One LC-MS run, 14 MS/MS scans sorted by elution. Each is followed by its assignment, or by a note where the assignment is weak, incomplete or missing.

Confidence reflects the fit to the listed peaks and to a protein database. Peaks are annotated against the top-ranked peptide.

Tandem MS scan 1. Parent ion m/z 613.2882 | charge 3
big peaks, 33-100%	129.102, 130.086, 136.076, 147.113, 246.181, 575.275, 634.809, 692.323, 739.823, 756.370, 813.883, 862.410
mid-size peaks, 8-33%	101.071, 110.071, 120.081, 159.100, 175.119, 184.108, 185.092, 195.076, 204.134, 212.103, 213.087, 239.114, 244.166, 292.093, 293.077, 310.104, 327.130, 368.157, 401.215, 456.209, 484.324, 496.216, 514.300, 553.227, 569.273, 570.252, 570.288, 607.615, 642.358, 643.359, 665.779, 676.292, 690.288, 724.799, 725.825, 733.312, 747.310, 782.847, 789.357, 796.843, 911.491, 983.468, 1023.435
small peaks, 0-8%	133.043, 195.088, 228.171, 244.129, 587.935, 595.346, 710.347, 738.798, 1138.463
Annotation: 147.113 y1 +K, 246.181 y2 +V, 983.468 y7, 570.288 y8^2+ +R, 634.809 y9^2+ +E, 692.323 y10^2+ +D, 756.370 y11^2+ +K, 813.883 y12^2+ +D, 862.410 y13^2+ +P, 575.275 y13^3+, 212.103 b2 +NP, 327.130 b3 +D, 570.252 b5 +KD, 665.779 b10^2+, 747.310 b11^2+ +Y, 796.843 b12^2+ +V, 129.102 y1-H2O, 130.086 y1-NH3, 228.171 y2-H2O, 195.076 b2-NH3, 310.104 b3-NH3, 553.227 b5-NH3, 738.798 b11-NH3^2+, 184.108 a2, 607.615 precursor-NH3^3+, 185.092 int PD-CO, 213.087 int PD, 244.129 int DK, 456.209 int PDKD, 133.043 imm C(cam), 136.076 imm Y
Peptide call: NPDKDERPW[+31.9898]C[+57.0215]YVVK [85%]; something else [15%]
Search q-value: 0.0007
Neutral mass: 1836.843 Da

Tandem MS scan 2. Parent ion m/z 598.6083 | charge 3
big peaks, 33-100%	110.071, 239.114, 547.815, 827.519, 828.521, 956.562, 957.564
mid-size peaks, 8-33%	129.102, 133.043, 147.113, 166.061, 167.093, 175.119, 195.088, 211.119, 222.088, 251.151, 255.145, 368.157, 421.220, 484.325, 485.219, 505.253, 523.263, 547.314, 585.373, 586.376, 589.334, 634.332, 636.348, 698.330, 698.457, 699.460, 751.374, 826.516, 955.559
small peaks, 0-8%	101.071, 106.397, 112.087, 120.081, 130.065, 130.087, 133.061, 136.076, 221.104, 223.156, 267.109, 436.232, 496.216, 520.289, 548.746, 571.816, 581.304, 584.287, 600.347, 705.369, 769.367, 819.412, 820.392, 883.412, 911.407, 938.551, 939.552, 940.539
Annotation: 175.119 y1 +R, 485.219 y3 +YM[+15.9949], 584.287 y4 +V, 698.330 y5 +N, 769.367 y6 +A, 883.412 y7 +N, 496.216 y12^3+, 251.151 b2 +HL, 436.232 b4 +GQ, 523.263 b5 +S, 636.348 b6 +L, 751.374 b7 +D, 911.407 b8 +C[+57.0215], 548.746 b10^2+ +NA, 421.220 y3-CH4SO, 520.289 y4-CH4SO, 634.332 y5-CH4SO, 705.369 y6-CH4SO, 819.412 y7-CH4SO, 505.253 b5-H2O, 223.156 a2, 101.071 imm Q, 110.071 imm H, 112.087 imm R-NH3, 133.043 imm C(cam), 136.076 imm Y
Peptide call: HLGQSLDC[+57.0215]NANVYM[+15.9949]R [99%]
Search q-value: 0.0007
Neutral mass: 1792.803 Da

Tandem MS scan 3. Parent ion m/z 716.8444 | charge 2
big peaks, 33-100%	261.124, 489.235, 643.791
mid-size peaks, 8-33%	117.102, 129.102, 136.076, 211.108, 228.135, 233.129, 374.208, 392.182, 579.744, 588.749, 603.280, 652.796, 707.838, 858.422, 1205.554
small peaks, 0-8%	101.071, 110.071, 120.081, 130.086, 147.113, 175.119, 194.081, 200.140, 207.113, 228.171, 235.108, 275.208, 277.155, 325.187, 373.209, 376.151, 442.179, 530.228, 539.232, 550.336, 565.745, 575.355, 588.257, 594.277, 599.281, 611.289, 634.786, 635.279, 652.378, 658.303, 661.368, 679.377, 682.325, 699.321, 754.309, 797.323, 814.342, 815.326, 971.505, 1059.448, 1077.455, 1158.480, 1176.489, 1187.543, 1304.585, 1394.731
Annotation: 147.113 y1 +K, 275.208 y2 +K, 550.336 y4 +FQ, 679.377 y5 +E, 1205.554 y9, 603.280 y9^2+, 228.135 b2 +VQ, 325.187 b3 +P, 754.309 b6 +YLD[+37.9469], 1158.480 b9 +EFQ, 643.791 b10^2+ +K, 129.102 y1-H2O, 130.086 y1-NH3, 661.368 y5-H2O, 814.342 y6-H2O, 815.326 y6-NH3, 1187.543 y9-H2O, 594.277 y9-H2O^2+, 658.303 y10-H2O^2+, 211.108 b2-NH3, 634.786 b10-H2O^2+, 635.279 b10-NH3^2+, 200.140 a2, 707.838 precursor-H2O^2+, 374.208 int PYL, 101.071 imm Q, 120.081 imm F, 136.076 imm Y
Peptide call: VQPYLDEFQKK with a calcium ion in place of two protons (+37.947 Da) (unlocalised) [90%]
Neutral mass: 1431.674 Da

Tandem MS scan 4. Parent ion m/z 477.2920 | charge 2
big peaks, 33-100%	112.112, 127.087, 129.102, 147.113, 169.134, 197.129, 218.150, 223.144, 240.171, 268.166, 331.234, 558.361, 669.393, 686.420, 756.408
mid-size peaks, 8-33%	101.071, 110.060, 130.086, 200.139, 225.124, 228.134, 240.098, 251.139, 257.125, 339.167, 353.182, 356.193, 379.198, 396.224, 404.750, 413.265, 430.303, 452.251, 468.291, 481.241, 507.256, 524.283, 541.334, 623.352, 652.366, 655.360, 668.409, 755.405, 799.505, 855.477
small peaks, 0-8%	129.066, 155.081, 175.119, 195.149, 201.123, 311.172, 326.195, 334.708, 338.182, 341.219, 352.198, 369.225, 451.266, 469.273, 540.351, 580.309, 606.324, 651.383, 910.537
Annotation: 147.113 y1 +K, 218.150 y2 +A, 331.234 y3 +I, 430.303 y4 +V, 558.361 y5 +Q, 686.420 y6 +Q, 799.505 y7 +L, 155.081 b1 +[+26.0157]-Q, 268.166 b2 +L, 396.224 b3 +Q, 524.283 b4 +Q, 623.352 b5 +V, 129.102 y1-H2O, 130.086 y1-NH3, 200.139 y2-H2O, 201.123 y2-NH3, 541.334 y5-NH3, 669.393 y6-NH3, 251.139 b2-NH3, 379.198 b3-NH3, 507.256 b4-NH3, 606.324 b5-NH3, 127.087 a1, 240.171 a2, 468.291 precursor-H2O^2+, 228.134 int QV, 257.125 int QQ, 341.219 int QVI, 356.193 int QQV, 101.071 imm Q
Peptide call: [+26.0157]-QLQQVIAK [90%]
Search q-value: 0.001
Neutral mass: 952.569 Da

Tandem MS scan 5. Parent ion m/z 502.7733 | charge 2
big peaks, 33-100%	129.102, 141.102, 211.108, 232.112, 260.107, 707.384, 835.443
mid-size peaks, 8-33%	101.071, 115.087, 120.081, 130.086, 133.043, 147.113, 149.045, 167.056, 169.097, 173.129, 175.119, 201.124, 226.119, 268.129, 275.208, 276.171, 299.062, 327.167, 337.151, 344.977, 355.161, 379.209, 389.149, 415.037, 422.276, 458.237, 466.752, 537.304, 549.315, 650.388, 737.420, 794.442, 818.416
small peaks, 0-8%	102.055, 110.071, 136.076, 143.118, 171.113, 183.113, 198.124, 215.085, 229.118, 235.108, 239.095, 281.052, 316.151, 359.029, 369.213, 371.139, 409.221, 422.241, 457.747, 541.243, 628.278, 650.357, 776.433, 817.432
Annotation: 147.113 y1 +K, 275.208 y2 +K, 422.276 y3 +F, 537.304 y4 +D, 650.388 y5 +L, 737.420 y6 +S, 369.213 y6^2+, 794.442 y7 +G, 211.108 b2 +ID[-18.0106], 268.129 b3 +G, 355.161 b4 +S, 129.102 y1-H2O, 130.086 y1-NH3, 776.433 y7-H2O, 337.151 b4-H2O, 183.113 a2, 327.167 a4, 316.151 int SLD, 120.081 imm F
Peptide call: ID[-18.0106]GSLDFKK [85%]; something else [15%]
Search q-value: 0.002
Neutral mass: 1003.532 Da

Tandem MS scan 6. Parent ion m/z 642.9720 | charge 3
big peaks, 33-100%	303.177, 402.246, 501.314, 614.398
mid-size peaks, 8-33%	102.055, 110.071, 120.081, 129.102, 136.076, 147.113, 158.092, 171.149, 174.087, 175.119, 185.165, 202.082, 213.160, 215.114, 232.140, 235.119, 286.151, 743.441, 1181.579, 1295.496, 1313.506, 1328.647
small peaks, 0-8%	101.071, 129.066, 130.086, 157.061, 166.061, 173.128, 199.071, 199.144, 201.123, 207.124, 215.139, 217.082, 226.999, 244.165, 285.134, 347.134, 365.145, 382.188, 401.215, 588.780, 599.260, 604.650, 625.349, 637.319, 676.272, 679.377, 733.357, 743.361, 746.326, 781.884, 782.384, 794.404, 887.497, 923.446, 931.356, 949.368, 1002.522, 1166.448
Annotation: -
Peptide call: not identified
Neutral mass: 1925.894 Da

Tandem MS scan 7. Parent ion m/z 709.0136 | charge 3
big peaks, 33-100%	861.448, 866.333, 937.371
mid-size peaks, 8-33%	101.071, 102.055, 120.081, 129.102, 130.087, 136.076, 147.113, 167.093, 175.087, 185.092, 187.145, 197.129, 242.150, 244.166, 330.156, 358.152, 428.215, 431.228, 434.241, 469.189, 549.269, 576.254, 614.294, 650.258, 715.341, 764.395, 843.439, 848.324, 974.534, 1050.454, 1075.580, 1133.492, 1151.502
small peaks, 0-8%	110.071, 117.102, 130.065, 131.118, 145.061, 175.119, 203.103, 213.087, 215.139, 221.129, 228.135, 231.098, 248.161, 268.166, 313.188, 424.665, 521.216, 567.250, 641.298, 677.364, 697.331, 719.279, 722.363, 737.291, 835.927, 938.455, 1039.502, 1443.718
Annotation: 147.113 y1 +K, 248.161 y2 +T, 434.241 y3 +W, 549.269 y4 +D, 677.364 y5 +K, 764.395 y6 +S, 861.448 y7 +P, 431.228 y7^2+, 974.534 y8 +I, 1075.580 y9 +T, 358.152 b2 +H[+57.0215]Y, 521.216 b3 +Y, 650.258 b4 +E, 737.291 b5 +S, 866.333 b6 +E, 937.371 b7 +A, 469.189 b7^2+, 1050.454 b8 +L, 1151.502 b9 +T, 576.254 b9^2+, 129.102 y1-H2O, 130.087 y1-NH3, 843.439 y7-H2O, 719.279 b5-H2O, 848.324 b6-H2O, 424.665 b6-H2O^2+, 1133.492 b9-H2O, 567.250 b9-H2O^2+, 167.093 a1, 330.156 a2, 185.092 int PS, 187.145 int LT-CO, 197.129 int LT-H2O, 215.139 int LT, 313.188 int PSK, 428.215 int PSKD, 614.294 int PSKDW, 715.341 int PSKDWT, 102.055 imm E, 110.071 imm H, 136.076 imm Y
Peptide call: H[+57.0215]YYESEALTIPSKDWTK [60%]; [+57.0215]-HYYESEALTIPSKDWTK [15%]; something else [25%]
The peaks do not settle the modification site.
Neutral mass: 2124.019 Da

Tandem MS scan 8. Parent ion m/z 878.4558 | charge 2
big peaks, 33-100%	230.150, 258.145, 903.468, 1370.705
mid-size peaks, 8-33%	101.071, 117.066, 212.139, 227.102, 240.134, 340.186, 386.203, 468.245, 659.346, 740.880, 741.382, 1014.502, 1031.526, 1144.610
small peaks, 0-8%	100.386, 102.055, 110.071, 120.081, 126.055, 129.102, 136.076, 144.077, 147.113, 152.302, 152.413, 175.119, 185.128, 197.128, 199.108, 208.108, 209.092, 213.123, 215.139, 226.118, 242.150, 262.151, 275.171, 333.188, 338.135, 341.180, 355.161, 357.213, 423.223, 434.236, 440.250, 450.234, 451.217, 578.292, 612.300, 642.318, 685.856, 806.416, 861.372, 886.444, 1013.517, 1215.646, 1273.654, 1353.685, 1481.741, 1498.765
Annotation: 175.119 y1 +R, 262.151 y2 +S, 333.188 y3 +A, 434.236 y4 +T, 659.346 y6 +PQ, 806.416 y7 +F, 903.468 y8 +P, 1031.526 y9 +Q, 1144.610 y10 +I, 1273.654 y11 +E, 1370.705 y12 +P, 685.856 y12^2+, 1498.765 y13 +Q, 258.145 b2 +[+57.0215]-SL, 386.203 b3 +Q, 612.300 b5 +PE, 642.318 y6-NH3, 886.444 y8-NH3, 1013.517 y9-H2O, 1014.502 y9-NH3, 1353.685 y12-NH3, 1481.741 y13-NH3, 740.880 y13-H2O^2+, 240.134 b2-H2O, 117.066 a1, 230.150 a2, 199.108 int PE-CO, 209.092 int PE-H2O, 226.118 int QP, 227.102 int PE, 242.150 int LQ, 340.186 int PEI, 355.161 int QPE, 468.245 int LQPE, 101.071 imm Q, 102.055 imm E, 120.081 imm F, 741.382 y13-H2O^2+ isotope
Peptide call: [+57.0215]-SLQPEIQPFPQTASR [70%]; something else [30%]
Neutral mass: 1754.897 Da

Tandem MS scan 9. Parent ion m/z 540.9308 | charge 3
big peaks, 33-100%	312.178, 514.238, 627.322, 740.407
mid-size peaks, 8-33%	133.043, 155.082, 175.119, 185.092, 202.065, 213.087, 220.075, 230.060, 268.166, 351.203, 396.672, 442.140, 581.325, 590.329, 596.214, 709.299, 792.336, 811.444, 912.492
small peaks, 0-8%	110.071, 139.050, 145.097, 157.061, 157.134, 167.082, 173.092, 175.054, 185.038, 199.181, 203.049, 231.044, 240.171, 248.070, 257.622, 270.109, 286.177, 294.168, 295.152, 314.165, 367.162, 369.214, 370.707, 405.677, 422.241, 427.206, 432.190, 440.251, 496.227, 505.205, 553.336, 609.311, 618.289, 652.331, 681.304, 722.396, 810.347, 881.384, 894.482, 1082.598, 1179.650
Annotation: 175.119 y1 +R, 312.178 y2 +H, 427.206 y3 +D, 514.238 y4 +S, 257.622 y4^2+, 627.322 y5 +L, 314.165 y5^2+, 740.407 y6 +L, 370.707 y6^2+, 811.444 y7 +A, 912.492 y8 +T, 1082.598 y10 +GL, 1179.650 y11 +P, 590.329 y11^2+, 248.070 b2 +C[+57.0215]S, 442.140 b4 +PD[-18.0106], 596.214 b6 +PG, 709.299 b7 +L, 810.347 b8 +T, 881.384 b9 +A, 294.168 y2-H2O, 295.152 y2-NH3, 496.227 y4-H2O, 609.311 y5-H2O, 722.396 y6-H2O, 894.482 y8-H2O, 581.325 y11-H2O^2+, 230.060 b2-H2O, 792.336 b8-H2O, 133.043 a1, 220.075 a2, 681.304 a7, 145.097 int TA-CO, 155.082 int PG, 167.082 int SP-H2O, 173.092 int TA, 185.092 int SP, 268.166 int PGL, 286.177 int LTA, 369.214 int PGLT, 440.251 int PGLTA, 553.336 int PGLTAL, 110.071 imm H
Peptide call: C[+57.0215]SPD[-18.0106]PGLTALLSDHR [85%]; something else [15%]
Neutral mass: 1619.771 Da

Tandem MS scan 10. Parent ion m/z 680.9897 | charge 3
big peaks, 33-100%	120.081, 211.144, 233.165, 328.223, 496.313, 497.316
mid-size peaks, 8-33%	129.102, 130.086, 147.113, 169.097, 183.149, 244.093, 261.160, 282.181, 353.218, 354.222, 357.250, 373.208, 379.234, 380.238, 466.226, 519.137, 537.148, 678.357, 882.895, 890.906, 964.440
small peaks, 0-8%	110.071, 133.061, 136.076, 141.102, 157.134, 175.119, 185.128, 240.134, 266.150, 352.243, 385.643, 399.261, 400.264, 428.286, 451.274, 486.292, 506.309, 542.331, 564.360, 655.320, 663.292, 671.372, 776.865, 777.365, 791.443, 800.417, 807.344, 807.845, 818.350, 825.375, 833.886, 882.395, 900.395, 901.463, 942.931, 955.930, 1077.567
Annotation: 147.113 y1 +K, 357.250 y3 +PL, 428.286 y4 +A, 542.331 y5 +N, 671.372 y6 +E, 800.417 y7 +E, 901.463 y8 +T, 776.865 y15^2+, 833.886 y16^2+ +N, 890.906 y17^2+ +N, 964.440 y18^2+ +F, 261.160 b2 +IF, 129.102 y1-H2O, 130.086 y1-NH3, 825.375 y16-NH3^2+, 882.395 y17-NH3^2+, 955.930 y18-NH3^2+, 233.165 a2, 282.181 int APL, 120.081 imm F, 777.365 y15^2+ isotope, 882.895 y17-NH3^2+ isotope
Peptide call: IFNNGADLSGITEENAPLK + a calcium ion in place of two protons (+37.947 Da) (site open) [90%]
Neutral mass: 2039.947 Da

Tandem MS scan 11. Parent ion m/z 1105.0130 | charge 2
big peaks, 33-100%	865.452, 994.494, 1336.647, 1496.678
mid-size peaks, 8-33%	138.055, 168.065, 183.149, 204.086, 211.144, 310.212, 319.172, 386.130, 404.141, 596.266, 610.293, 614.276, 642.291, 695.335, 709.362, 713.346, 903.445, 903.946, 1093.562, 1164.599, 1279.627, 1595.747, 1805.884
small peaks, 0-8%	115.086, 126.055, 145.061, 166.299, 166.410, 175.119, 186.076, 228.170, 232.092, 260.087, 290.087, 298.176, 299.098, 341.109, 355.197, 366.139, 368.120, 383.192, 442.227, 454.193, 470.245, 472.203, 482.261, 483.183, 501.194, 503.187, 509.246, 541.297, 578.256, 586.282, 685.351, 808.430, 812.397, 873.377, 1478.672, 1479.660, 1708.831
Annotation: 175.119 y1 +R, 319.172 y3 +GS, 509.246 y4 +W[+3.9949], 610.293 y5 +T, 709.362 y6 +V, 808.430 y7 +V, 865.452 y8 +G, 994.494 y9 +E, 1093.562 y10 +V, 1164.599 y11 +A, 1279.627 y12 +D, 1336.647 y13 +G, 1496.678 y14 +C[+57.0215], 1595.747 y15 +V, 1708.831 y16 +L, 1805.884 y17 +P, 903.445 y17^2+, 260.087 b3 +GDS, 404.141 b5 +GS, 501.194 b6 +P, 614.276 b7 +L, 713.346 b8 +V, 873.377 b9 +C[+57.0215], 1478.672 y14-H2O, 1479.660 y14-NH3, 299.098 b4-H2O, 386.130 b5-H2O, 483.183 b6-H2O, 596.266 b7-H2O, 695.335 b8-H2O, 145.061 a2, 232.092 a3, 586.282 a7, 685.351 a8, 183.149 int PL-CO, 211.144 int PL, 298.176 int SPL, 310.212 int PLV, 355.197 int GSPL, 470.245 int PLVC[+57.0215], 642.291 int PLVC[+57.0215]GD, 903.946 y17^2+ isotope
Peptide call: GDSGSPLVC[+57.0215]GDAVEGVVTW[+3.9949]GSR [90%]
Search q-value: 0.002
Neutral mass: 2208.011 Da

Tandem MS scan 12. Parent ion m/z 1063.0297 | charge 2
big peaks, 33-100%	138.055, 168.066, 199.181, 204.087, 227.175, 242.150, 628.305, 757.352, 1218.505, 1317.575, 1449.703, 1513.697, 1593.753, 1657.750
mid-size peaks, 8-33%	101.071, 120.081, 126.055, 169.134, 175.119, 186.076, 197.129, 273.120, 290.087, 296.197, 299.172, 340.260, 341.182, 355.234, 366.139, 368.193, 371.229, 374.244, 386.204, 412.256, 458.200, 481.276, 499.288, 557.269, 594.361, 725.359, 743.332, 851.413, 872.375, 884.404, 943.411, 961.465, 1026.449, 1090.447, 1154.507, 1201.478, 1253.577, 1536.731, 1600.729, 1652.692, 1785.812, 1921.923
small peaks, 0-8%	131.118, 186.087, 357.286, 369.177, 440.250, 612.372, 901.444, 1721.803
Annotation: 175.119 y1 +R, 458.200 y4 +D[-18.0106]GE, 557.269 y5 +V, 628.305 y6 +A, 743.332 y7 +D, 872.375 y8 +E, 943.411 y9 +A, 1090.447 y10 +M[+15.9949], 1218.505 y11 +Q, 1317.575 y12 +V, 1513.697 y14 +PV, 757.352 y14^2+, 1600.729 y15 +S, 1657.750 y16 +G, 1785.812 y17 +Q, 227.175 b2 +II, 340.260 b3 +L, 612.372 b6 +QGS, 1026.449 y10-CH4SO, 1154.507 y11-CH4SO, 1201.478 y11-NH3, 1253.577 y12-CH4SO, 1449.703 y14-CH4SO, 1536.731 y15-CH4SO, 1593.753 y16-CH4SO, 1721.803 y17-CH4SO, 884.404 y17-H2O^2+, 594.361 b6-H2O, 199.181 a2, 169.134 int PV-CO, 186.087 int QG, 197.129 int PV, 242.150 int LQ, 273.120 int QGS, 296.197 int PVV, 299.172 int LQG, 341.182 int GSPV, 355.234 int ILQ, 386.204 int LQGS, 412.256 int ILQG, 101.071 imm Q
Peptide call: IILQGSPVVQM[+15.9949]AEDAVD[-18.0106]GER [65%]; IILQGSPVVQM[+15.9949]AEDAVDGE[-18.0106]R [25%]
The peaks do not settle the modification site.
Neutral mass: 2124.045 Da

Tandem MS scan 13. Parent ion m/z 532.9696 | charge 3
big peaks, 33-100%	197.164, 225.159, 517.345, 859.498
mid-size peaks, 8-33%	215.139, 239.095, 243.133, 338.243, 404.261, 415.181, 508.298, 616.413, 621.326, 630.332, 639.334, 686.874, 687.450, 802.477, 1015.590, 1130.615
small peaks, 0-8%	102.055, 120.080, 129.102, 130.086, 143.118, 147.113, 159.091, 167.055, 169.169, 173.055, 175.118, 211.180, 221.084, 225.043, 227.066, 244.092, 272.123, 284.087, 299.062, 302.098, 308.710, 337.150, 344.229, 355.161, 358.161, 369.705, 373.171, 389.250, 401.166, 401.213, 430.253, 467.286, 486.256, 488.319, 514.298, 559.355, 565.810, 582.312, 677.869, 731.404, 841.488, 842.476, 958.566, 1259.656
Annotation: 147.113 y1 +K, 404.261 y3 +TR, 517.345 y4 +L, 616.413 y5 +V, 308.710 y5^2+, 687.450 y6 +A, 344.229 y6^2+, 802.477 y7 +D, 859.498 y8 +G, 430.253 y8^2+, 958.566 y9 +V, 1015.590 y10 +G, 508.298 y10^2+, 1130.615 y11 +D, 565.810 y11^2+, 1259.656 y12 +E, 630.332 y12^2+, 686.874 y13^2+ +I, 225.159 b2 +[+26.0157]-VV, 338.243 b3 +I, 467.286 b4 +E, 582.312 b5 +D, 639.334 b6 +G, 129.102 y1-H2O, 130.086 y1-NH3, 841.488 y8-H2O, 842.476 y8-NH3, 677.869 y13-H2O^2+, 621.326 b6-H2O, 197.164 a2, 173.055 int DG, 215.139 int LT, 243.133 int IE, 244.092 int GDA, 272.123 int DGV, 284.087 int EDG-H2O, 302.098 int EDG, 358.161 int IED, 401.166 int EDGV, 415.181 int IEDG, 102.055 imm E
Peptide call: [+26.0157]-VVIEDGVGDAVLTRK [85%]; something else [15%]
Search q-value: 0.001
Neutral mass: 1595.887 Da

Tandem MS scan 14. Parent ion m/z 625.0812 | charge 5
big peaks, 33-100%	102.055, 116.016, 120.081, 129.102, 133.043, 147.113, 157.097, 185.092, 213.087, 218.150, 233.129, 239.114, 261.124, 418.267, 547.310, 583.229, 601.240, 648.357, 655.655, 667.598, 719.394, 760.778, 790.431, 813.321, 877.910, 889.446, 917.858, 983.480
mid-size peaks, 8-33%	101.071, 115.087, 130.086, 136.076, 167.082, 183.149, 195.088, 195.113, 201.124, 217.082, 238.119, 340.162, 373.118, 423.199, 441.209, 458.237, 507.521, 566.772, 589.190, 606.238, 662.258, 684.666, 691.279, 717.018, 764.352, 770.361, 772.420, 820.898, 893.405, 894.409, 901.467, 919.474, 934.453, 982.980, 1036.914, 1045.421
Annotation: 147.113 y1 +K, 218.150 y2 +A, 418.267 y4 +SL, 547.310 y5 +E, 648.357 y6 +T, 719.394 y7 +A, 790.431 y8 +A, 919.474 y9 +E, 877.910 y17^2+, 934.453 y18^2+ +I, 982.980 y19^2+ +P, 239.114 b2 +TH, 340.162 b3 +T, 441.209 b4 +T, 601.240 b5 +C[+57.0215], 813.321 b7 +PD, 760.778 b13^2+, 917.858 b16^2+ +LSN, 1045.421 b19^2+ +PSA, 129.102 y1-H2O, 130.086 y1-NH3, 201.124 y2-NH3, 772.420 y8-H2O, 901.467 y9-H2O, 423.199 b4-H2O, 583.229 b5-H2O, 1036.914 b19-NH3^2+, 157.097 int PS-CO, 167.082 int PS-H2O, 185.092 int PS, 213.087 int PD, 217.082 int ES, 373.118 int C[+57.0215]PD, 102.055 imm E, 133.043 imm C(cam), 983.480 y19^2+ isotope
Peptide call: THTTC[+57.0215]PDC[+57.0215]PSPIDLSNPSALEAATESLAK with a calcium ion in place of two protons (+37.947 Da); the site is not settled [90%]
Neutral mass: 3120.370 Da

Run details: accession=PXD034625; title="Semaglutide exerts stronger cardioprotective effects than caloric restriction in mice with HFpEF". Source organism: Mus musculus. The sample: material: blood plasma. Digest: trypsin. The technique used to fragment the peptides was HCD.